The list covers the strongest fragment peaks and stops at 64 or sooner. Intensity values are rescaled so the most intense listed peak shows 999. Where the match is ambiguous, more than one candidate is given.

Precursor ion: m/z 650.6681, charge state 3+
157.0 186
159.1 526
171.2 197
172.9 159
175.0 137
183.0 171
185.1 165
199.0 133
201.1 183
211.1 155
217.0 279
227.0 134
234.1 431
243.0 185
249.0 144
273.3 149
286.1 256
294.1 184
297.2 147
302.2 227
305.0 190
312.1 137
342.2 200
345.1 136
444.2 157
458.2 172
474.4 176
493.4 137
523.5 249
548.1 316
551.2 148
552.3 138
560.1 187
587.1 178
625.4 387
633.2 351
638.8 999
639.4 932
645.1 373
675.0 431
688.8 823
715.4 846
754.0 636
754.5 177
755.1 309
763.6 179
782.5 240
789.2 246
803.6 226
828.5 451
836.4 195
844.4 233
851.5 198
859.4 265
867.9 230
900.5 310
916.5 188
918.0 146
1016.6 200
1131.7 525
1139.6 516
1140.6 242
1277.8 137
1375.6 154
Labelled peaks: 234.1 is y2; 444.2 is y4; 803.6 is y14 2+; 159.1 is b2; 345.1 is b3; 458.2 is b4; 836.4 is b7; 1139.6 is b10; 638.8 is b11 2+; 1375.6 is b12; 688.8 is b12 2+; 754.0 is b13 2+; 859.4 is b15 2+; 217.0 is y2-NH3; 900.5 is b16-H2O 2+; 645.1 is p-H2O 3+; 1140.6 is b10 isotope
Assignment: ASE[Carbamidomethyl]LLHQFGVHVMPLTN
Confidence in the match: 75%

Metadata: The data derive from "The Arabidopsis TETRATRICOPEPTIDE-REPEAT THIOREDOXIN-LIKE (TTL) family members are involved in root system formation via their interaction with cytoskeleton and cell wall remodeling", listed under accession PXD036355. Sample: Arabidopsis thaliana. Conditions of this sample: material: seedlings (2-week-old); extract: anti-GFP immunoprecipitate. The digesting enzyme was trypsin. Which instrument? Orbitrap Fusion. Fragment m/z values are accurate only to about 0.5.